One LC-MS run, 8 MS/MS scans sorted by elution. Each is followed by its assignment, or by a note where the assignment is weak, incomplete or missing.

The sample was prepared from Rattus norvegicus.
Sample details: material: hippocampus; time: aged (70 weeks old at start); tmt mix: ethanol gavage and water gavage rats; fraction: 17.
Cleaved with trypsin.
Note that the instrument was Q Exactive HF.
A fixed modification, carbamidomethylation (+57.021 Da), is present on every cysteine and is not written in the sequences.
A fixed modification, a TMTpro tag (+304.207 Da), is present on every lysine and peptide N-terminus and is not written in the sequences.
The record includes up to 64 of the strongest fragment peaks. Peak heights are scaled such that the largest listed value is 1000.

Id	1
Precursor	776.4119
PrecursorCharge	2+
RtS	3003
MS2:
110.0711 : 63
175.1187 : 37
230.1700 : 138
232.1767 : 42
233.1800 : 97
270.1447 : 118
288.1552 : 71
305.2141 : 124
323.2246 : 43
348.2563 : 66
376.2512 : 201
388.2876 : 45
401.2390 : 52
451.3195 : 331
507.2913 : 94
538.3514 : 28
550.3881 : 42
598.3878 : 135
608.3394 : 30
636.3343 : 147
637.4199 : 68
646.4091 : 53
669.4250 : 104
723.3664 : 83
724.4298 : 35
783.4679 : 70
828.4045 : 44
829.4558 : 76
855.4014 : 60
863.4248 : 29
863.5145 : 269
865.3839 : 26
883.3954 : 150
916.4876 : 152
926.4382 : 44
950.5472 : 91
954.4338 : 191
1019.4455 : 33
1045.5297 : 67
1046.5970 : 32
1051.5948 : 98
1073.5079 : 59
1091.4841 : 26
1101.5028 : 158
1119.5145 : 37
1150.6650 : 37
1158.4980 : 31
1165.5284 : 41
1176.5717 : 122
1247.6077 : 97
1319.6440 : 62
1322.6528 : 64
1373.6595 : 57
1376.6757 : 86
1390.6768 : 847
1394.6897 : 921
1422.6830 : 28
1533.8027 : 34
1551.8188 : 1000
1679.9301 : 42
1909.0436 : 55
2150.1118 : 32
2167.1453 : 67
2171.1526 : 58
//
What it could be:
1. AMESCAFK, 0.99
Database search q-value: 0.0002
What each peak is: 451.3195 [y1]; 598.3878 [y2]; 669.4250 [y3]; 829.4558 [y4]; 916.4876 [y5]; 1045.5297 [y6]; 1176.5717 [y7]; 376.2512 [b1]; 507.2913 [b2]; 636.3343 [b3]; 723.3664 [b4]; 883.3954 [b5]; 954.4338 [b6]; 1101.5028 [b7]; 865.3839 [b5-H2O]; 348.2563 [a1]; 608.3394 [a3]; 855.4014 [a5]; 926.4382 [a6]; 1073.5079 [a7]; 1551.8188 [prec]; 305.2141 [cleaved tag]

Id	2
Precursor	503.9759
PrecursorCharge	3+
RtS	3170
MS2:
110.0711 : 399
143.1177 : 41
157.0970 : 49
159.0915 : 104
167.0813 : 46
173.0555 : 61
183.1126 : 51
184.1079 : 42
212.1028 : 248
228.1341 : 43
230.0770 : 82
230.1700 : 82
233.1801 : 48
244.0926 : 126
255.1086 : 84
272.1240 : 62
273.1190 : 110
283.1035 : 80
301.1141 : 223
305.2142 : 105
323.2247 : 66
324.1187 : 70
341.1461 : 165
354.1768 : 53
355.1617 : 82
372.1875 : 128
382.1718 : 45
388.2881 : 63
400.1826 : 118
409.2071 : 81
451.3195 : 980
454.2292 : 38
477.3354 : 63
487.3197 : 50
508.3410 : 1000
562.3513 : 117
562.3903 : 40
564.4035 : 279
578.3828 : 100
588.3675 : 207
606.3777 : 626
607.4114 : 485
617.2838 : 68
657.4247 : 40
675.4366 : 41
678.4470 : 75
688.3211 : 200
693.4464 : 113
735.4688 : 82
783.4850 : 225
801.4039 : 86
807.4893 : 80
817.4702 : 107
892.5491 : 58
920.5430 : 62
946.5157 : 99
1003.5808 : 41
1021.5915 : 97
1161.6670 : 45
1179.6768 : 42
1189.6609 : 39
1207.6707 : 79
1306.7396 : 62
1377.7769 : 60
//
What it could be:
1. GLVENELK, 0.95
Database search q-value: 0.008
What each peak is: 451.3195 [y1]; 564.4035 [y2]; 693.4464 [y3]; 807.4893 [y4]; 817.4702 [b5]; 946.5157 [b6]; 675.4366 [y3-H2O]; 305.2142 [cleaved tag]

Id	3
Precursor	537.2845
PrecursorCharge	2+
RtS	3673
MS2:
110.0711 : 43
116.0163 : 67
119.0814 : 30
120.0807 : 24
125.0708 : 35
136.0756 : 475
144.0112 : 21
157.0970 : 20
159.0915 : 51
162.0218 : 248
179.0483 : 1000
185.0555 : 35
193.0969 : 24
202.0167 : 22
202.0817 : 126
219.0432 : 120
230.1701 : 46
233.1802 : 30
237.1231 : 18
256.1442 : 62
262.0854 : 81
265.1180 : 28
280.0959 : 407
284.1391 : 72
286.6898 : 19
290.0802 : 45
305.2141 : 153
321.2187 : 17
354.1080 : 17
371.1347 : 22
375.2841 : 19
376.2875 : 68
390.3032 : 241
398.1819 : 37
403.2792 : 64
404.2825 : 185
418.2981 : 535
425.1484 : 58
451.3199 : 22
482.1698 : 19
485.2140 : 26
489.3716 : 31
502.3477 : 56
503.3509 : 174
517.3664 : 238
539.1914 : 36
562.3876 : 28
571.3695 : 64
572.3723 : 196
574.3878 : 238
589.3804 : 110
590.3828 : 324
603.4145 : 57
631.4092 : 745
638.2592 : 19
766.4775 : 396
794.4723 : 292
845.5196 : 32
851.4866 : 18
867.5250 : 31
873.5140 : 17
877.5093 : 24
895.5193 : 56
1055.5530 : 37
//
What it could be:
1. YINVGM[Oxidation]G, 0.65
2. IYNVGM[Oxidation]G, 0.15
The peaks leave doubt about the order of one residue pair.
What each peak is (best match): 280.0959 [y3]; 794.4723 [b4]; 851.4866 [b5]; 262.0854 [y3-H2O]; 766.4775 [a4]; 136.0756 [Imm-Y]; 305.2141 [cleaved tag]

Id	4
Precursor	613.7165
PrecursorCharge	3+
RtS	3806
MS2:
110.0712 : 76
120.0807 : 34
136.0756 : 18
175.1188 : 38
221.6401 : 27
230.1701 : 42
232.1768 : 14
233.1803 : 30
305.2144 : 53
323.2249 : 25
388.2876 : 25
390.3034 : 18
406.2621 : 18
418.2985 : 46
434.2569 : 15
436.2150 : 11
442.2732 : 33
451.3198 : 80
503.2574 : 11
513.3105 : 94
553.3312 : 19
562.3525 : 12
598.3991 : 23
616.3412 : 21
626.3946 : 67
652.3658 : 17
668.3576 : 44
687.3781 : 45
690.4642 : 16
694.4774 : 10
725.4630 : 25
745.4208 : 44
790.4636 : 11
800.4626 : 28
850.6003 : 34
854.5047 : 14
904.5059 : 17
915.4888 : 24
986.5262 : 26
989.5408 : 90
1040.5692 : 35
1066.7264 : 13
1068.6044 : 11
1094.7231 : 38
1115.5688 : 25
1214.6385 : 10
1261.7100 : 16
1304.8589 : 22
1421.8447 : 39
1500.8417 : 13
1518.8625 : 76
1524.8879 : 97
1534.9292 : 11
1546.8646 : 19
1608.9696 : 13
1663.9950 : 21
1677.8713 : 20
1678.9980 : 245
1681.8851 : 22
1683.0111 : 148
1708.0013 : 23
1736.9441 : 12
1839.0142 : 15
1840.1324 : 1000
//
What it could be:
1. IKPFPLVSSSR, 0.90
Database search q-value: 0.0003
What each peak is: 175.1188 [y1]; 436.2150 [y4]; 745.4208 [y7]; 989.5408 [y9]; 1421.8447 [y10]; 418.2985 [b1]; 850.6003 [b2]; 1094.7231 [b4]; 1304.8589 [b6]; 390.3034 [a1]; 1066.7264 [a4]; 120.0807 [Imm-F]; 305.2144 [cleaved tag]

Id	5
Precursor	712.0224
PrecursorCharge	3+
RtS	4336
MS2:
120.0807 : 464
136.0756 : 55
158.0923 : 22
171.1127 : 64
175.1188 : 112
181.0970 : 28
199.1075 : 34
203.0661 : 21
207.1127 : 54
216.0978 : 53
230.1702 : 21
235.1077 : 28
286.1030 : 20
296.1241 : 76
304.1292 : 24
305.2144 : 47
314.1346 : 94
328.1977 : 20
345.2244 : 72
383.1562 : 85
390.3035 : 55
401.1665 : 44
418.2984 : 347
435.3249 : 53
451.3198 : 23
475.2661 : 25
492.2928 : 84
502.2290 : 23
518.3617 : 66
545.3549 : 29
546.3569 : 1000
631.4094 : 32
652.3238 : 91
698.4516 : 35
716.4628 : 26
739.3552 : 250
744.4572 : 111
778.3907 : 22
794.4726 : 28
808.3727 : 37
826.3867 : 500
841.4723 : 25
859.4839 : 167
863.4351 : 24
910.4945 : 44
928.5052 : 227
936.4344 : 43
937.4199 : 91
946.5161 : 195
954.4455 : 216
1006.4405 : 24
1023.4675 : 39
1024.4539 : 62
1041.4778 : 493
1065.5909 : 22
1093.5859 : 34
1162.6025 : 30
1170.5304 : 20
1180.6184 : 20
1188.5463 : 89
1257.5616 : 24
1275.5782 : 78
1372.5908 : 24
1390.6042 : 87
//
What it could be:
1. LQPTDSFSQSSCFGLR, 0.99
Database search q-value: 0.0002
What each peak is: 175.1188 [y1]; 345.2244 [y3]; 492.2928 [y4]; 652.3238 [y5]; 739.3552 [y6]; 826.3867 [y7]; 954.4455 [y8]; 1041.4778 [y9]; 1188.5463 [y10]; 1275.5782 [y11]; 1390.6042 [y12]; 418.2984 [b1]; 546.3569 [b2]; 744.4572 [b4]; 859.4839 [b5]; 946.5161 [b6]; 1093.5859 [b7]; 1180.6184 [b8]; 158.0923 [y1-NH3]; 328.1977 [y3-NH3]; 475.2661 [y4-NH3]; 808.3727 [y7-H2O]; 936.4344 [y8-H2O]; 937.4199 [y8-NH3]; 1023.4675 [y9-H2O]; 1024.4539 [y9-NH3]; 1170.5304 [y10-H2O]; 1257.5616 [y11-H2O]; 1372.5908 [y12-H2O]; 841.4723 [b5-H2O]; 928.5052 [b6-H2O]; 1162.6025 [b8-H2O]; 390.3035 [a1]; 518.3617 [a2]; 716.4628 [a4]; 1065.5909 [a7]; 171.1127 [internal-GL]; 181.0970 [internal-PT-H2O]; 199.1075 [internal-PT]; 203.0661 [internal-DS]; 207.1127 [internal-SF-CO]; 216.0978 [internal-SQ]; 235.1077 [internal-SF]; 296.1241 [internal-PTD-H2O]; 314.1346 [internal-PTD]; 401.1665 [internal-PTDS]; 120.0807 [Imm-F]; 305.2144 [cleaved tag]

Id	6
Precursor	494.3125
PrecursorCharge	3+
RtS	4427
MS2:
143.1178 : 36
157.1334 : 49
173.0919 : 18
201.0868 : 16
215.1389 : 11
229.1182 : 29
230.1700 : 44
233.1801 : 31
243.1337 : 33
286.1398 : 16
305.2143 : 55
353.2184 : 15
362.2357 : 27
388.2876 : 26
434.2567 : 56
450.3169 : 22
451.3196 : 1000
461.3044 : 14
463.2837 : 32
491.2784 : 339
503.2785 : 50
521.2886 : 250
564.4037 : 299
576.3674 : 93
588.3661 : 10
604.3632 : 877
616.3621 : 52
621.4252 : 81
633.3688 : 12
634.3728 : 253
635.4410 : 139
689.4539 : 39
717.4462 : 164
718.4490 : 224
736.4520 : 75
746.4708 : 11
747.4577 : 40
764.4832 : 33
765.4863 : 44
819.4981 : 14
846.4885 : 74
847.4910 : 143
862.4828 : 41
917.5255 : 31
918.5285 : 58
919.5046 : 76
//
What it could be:
1. GELLEAIK, 0.99
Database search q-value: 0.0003
What each peak is: 451.3196 [y1]; 564.4037 [y2]; 635.4410 [y3]; 764.4832 [y4]; 362.2357 [b1]; 491.2784 [b2]; 604.3632 [b3]; 717.4462 [b4]; 846.4885 [b5]; 917.5255 [b6]; 746.4708 [y4-H2O]; 747.4577 [y4-NH3]; 463.2837 [a2]; 576.3674 [a3]; 689.4539 [a4]; 173.0919 [internal-EA-CO]; 201.0868 [internal-EA]; 215.1389 [internal-EL-CO]; 243.1337 [internal-EL]; 305.2143 [cleaved tag]

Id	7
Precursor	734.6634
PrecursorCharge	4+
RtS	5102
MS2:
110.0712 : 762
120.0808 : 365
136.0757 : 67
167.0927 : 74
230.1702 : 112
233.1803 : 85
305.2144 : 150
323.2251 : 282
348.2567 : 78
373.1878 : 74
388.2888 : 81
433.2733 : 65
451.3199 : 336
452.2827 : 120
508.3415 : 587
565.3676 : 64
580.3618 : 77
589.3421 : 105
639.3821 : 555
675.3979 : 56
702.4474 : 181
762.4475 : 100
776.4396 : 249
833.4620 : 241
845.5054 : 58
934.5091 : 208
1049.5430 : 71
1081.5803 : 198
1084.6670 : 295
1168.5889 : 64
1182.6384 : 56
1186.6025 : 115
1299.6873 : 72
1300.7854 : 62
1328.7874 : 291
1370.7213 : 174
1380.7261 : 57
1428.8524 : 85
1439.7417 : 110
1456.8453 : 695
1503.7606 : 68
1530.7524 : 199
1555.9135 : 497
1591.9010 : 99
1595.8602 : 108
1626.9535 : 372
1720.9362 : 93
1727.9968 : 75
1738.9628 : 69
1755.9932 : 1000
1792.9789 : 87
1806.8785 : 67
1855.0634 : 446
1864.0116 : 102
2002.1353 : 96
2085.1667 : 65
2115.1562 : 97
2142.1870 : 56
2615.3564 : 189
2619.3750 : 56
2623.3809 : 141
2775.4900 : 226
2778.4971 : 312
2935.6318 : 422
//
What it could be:
1. LFGFLLQYIGDLATDSTPDLK, 0.45
What each peak is: 451.3199 [y1]; 565.3676 [b2]; 1456.8453 [b10]; 1755.9932 [b13]; 1738.9628 [b13-NH3]; 2142.1870 [b17-H2O]; 1428.8524 [a10]; 1727.9968 [a13]; 2935.6318 [prec]; 120.0808 [Imm-F]; 136.0757 [Imm-Y]; 305.2144 [cleaved tag]

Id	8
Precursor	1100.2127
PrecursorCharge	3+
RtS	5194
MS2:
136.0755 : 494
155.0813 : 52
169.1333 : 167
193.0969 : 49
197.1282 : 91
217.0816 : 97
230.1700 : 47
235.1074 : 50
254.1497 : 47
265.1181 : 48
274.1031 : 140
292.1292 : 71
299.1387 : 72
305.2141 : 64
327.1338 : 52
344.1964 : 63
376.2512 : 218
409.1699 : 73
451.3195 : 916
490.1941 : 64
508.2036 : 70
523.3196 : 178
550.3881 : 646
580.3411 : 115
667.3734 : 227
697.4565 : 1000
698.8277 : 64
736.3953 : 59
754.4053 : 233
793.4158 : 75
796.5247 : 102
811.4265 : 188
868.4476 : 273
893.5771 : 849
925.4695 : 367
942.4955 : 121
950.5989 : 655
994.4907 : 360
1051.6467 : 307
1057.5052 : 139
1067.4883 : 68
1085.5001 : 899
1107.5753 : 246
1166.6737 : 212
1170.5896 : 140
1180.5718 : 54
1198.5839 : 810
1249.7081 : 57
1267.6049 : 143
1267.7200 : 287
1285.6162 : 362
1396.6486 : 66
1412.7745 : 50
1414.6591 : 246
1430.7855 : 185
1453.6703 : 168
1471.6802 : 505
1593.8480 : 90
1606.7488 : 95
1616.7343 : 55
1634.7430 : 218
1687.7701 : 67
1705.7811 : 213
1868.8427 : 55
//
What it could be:
1. AFGSSGGGCISEGYAYYTDTGPVFVK, 0.99
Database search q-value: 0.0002
What each peak is: 451.3195 [y1]; 550.3881 [y2]; 697.4565 [y3]; 796.5247 [y4]; 893.5771 [y5]; 950.5989 [y6]; 1051.6467 [y7]; 1166.6737 [y8]; 1267.7200 [y9]; 1430.7855 [y10]; 1593.8480 [y11]; 1107.5753 [y17²⁺]; 376.2512 [b1]; 523.3196 [b2]; 580.3411 [b3]; 667.3734 [b4]; 754.4053 [b5]; 811.4265 [b6]; 868.4476 [b7]; 925.4695 [b8]; 1085.5001 [b9]; 1198.5839 [b10]; 1285.6162 [b11]; 1414.6591 [b12]; 1471.6802 [b13]; 1634.7430 [b14]; 1705.7811 [b15]; 1868.8427 [b16]; 1249.7081 [y9-H2O]; 1412.7745 [y10-H2O]; 736.3953 [b5-H2O]; 793.4158 [b6-H2O]; 1067.4883 [b9-H2O]; 1180.5718 [b10-H2O]; 1267.6049 [b11-H2O]; 1396.6486 [b12-H2O]; 1453.6703 [b13-H2O]; 1616.7343 [b14-H2O]; 1687.7701 [b15-H2O]; 1057.5052 [a9]; 1170.5896 [a10]; 1606.7488 [a14]; 155.0813 [internal-GP]; 169.1333 [internal-PV-CO]; 197.1282 [internal-PV]; 217.0816 [internal-SE]; 235.1074 [internal-YA]; 254.1497 [internal-GPV]; 265.1181 [internal-YT]; 274.1031 [internal-SEG]; 292.1292 [internal-FGS]; 299.1387 [internal-YY-CO]; 327.1338 [internal-YY]; 344.1964 [internal-PVF]; 490.1941 [internal-CISE]; 136.0755 [Imm-Y]; 305.2141 [cleaved tag]